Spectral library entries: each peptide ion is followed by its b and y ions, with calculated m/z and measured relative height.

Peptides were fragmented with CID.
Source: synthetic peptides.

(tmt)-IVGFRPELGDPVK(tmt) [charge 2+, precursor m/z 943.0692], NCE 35
376.2757 13 y1
475.3441 2 y2
542.3160 1 y8^2
571.3502 4 b8^2
572.3969 71 y3
657.3744 13 b10^2
802.5137 3 b5
857.5294 4 y6
899.5665 3 b6
1028.6090 4 b7
1083.6248 3 y8
1141.6931 1 b8
1313.7415 100 b10
1443.8157 1 y11
1509.8627 4 b12
1542.8842 1 y12

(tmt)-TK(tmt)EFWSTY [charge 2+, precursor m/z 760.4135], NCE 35
283.1288 3 y2
331.2179 4 b1
482.7970 50 b4^2
556.2402 2 y4
575.8367 84 b5^2
595.3082 2 y7^2
619.3527 100 b6^2
669.8765 82 b7^2
688.4758 5 b2
703.3086 6 y5
817.5184 13 b3
964.5868 17 b4
1150.6661 11 b5
1189.6091 6 y7
1237.6981 6 b6

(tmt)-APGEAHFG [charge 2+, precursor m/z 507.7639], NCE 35
223.1077 3 y2
301.2073 4 b1
357.6639 1 y7^2
360.1666 6 y3
396.7137 100 b6^2
398.2601 8 b2
431.2037 12 y4
455.2816 2 b3
470.2479 55 b7^2
560.2463 2 y5
584.3242 21 b4
655.3613 36 b5
714.3206 4 y7
792.4202 8 b6

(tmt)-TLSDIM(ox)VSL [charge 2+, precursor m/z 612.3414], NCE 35
219.1339 33 y2
318.2024 19 y3
444.3019 10 b2
465.2378 19 y4
578.3218 5 y5
759.4450 33 b5
906.4804 81 b6
1005.5488 100 b7

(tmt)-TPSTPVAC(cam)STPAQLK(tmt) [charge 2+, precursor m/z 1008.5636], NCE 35
331.2179 20 b1
376.2757 20 y1
428.2707 2 b2
487.2976 2 y7^2
489.3598 17 y2
515.3027 10 b3
602.8315 1 y9^2
616.3503 32 b4
617.4184 19 y3
688.4555 4 y4
700.8921 12 y11^2
713.4031 2 b5
751.4160 3 y12^2
785.5082 100 y5
794.9319 1 y13^2
812.4716 20 b6
843.4583 34 y14^2
883.5087 17 b7
886.5559 19 y6
973.5880 26 y7
1043.5393 10 b8
1130.5713 9 b9
1133.6187 32 y8
1204.6558 41 y9
1231.6190 29 b10
1303.7241 4 y10
1399.7089 10 b12
1400.7769 74 y11
1501.8246 7 y12
1527.7675 8 b13
1588.8566 3 y13
1640.8516 9 b14
1685.9094 45 y14

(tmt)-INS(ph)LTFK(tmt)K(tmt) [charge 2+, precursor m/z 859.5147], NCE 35
343.2543 6 b1
376.2757 13 y1
457.2972 8 b2
491.3285 2 y4^2
547.8705 4 y5^2
671.8804 100 b7^2
688.3912 4 y7^2
733.5336 24 y2
838.4273 9 b5
880.6021 15 y3
981.6497 16 y4
985.4957 1 b6
1094.7338 27 y5
1261.7322 2 y6
1342.7537 9 b7
1375.7750 2 y7

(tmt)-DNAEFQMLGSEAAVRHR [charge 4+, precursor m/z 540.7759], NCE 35
175.1190 2 y1
355.2144 2 y6^2
365.8721 2 y10^3
409.5523 6 y11^3
419.7357 3 y7^2
452.2385 11 y12^3
459.2401 6 b2
463.2518 14 y8^2
468.2790 16 y3
491.7625 100 y9^2
501.2613 49 y13^3
530.2772 10 b3
548.3045 49 y10^2
567.9545 3 y15^3
605.9688 1 y16^3
613.8248 83 y11^2
638.3845 1 y5
659.3198 55 b4
662.6616 2 b16^3
677.8541 43 y12^2
751.3882 31 y13^2
806.3882 8 b5
815.9095 3 y14^2
934.4468 21 b6
1065.4873 5 b7

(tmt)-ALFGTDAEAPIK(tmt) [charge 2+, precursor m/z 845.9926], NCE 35
301.2073 20 b1
376.2757 53 y1
414.2914 41 b2
489.3598 6 y2
561.3598 31 b3
586.4125 100 y3
618.3813 15 b4
639.3506 3 y10^2
657.4497 76 y4
695.8926 4 y11^2
719.4290 13 b5
786.4922 20 y5
834.4559 59 b6
857.5294 65 y6
905.4930 21 b7
972.5563 20 y7
1034.5356 73 b8
1073.6040 16 y8
1105.5728 68 b9
1130.6255 48 y9
1202.6255 4 b10
1277.6938 36 y10
1315.7096 19 b11
1390.7780 15 y11

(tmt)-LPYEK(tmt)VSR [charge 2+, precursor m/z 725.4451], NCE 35
343.2543 42 b1
359.7423 2 y4^2
361.2194 1 y3
545.3391 3 b5^2
554.3217 20 y7^2
594.8733 8 b6^2
603.3704 5 b3
638.3893 7 b7^2
718.4773 15 y4
732.4130 5 b4
847.5199 2 y5
1010.5832 3 y6
1089.6709 4 b5
1107.6360 100 y7
1188.7393 2 b6
1275.7712 5 b7

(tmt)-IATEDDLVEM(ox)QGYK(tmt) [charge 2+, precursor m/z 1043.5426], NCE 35
343.2543 14 b1
376.2757 19 y1
414.2914 14 b2
515.3391 8 b3
539.3391 8 y2
596.3605 28 y3
644.3817 17 b4
724.4191 11 y4
759.4086 75 b5
871.4545 17 y5
872.4191 8 y13^2
874.4355 100 b6
987.5196 33 b7
1000.4971 25 y6
1086.5880 44 b8
1099.5656 11 y7
1212.6495 33 y8
1215.6306 36 b9
1327.6765 28 y9
1362.6660 8 b10
1442.7035 8 y10
1490.7246 6 b11
1571.7461 6 y11
1672.7937 6 y12
1710.8093 8 b13
1743.8308 11 y13

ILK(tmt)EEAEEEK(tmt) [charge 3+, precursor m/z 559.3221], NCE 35
227.1754 5 b2
253.1628 5 y2^2
292.7203 3 b3^2
317.6841 4 y3^2
357.2416 5 b4^2
376.2757 78 y1
382.2054 3 y4^2
417.7239 9 y5^2
421.7629 16 b5^2
457.2814 34 b6^2
482.2452 5 y6^2
505.3183 100 y2
521.8027 64 b7^2
546.7665 24 y7^2
584.4333 17 b3
586.3240 45 b8^2
634.3609 77 y3
650.8453 39 b9^2
713.4759 16 b4
725.3955 40 y8^2
763.4035 43 y4
781.9375 1 y9^2
834.4406 31 y5
842.5185 14 b5
913.5556 9 b6
963.4832 8 y6
1042.5981 3 b7

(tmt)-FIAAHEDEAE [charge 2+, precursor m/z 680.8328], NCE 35
377.2386 1 b1
385.2315 12 b5^2
436.1750 3 y8^2
449.7528 17 b6^2
463.1671 3 y4
490.3227 3 b2
492.7171 1 y9^2
507.2663 48 b7^2
561.3598 7 b3
571.7876 100 b8^2
592.2097 4 y5
607.3062 65 b9^2
632.3969 27 b4
729.2686 10 y6
769.4558 11 b5
800.3057 3 y7
871.3428 2 y8
898.4984 7 b6
984.4269 1 y9
1013.5254 3 b7

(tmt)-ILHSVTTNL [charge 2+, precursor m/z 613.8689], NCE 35
246.1448 3 y2
340.7183 3 b4^2
343.2543 1 b1
347.1925 2 y3
390.2525 4 b5^2
440.7763 9 b6^2
448.2402 6 y4
456.3383 3 b2
491.3002 7 b7^2
547.3086 3 y5
548.3217 100 b8^2
593.3973 9 b3
680.4293 4 b4
771.3995 2 y7
779.4977 19 b5
880.5453 9 b6
981.5930 3 b7

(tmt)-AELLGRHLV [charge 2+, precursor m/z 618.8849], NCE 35
231.1703 4 y2
301.2073 19 b1
368.2292 23 y3
430.2499 57 b2
435.2740 73 b6^2
468.7849 1 y8^2
503.8034 46 b7^2
524.3303 8 y4
543.3340 39 b3
560.3455 100 b8^2
581.3518 28 y5
656.4180 40 b4
694.4359 26 y6
713.4395 19 b5
807.5200 46 y7
869.5406 45 b6
936.5625 28 y8
1006.5995 5 b7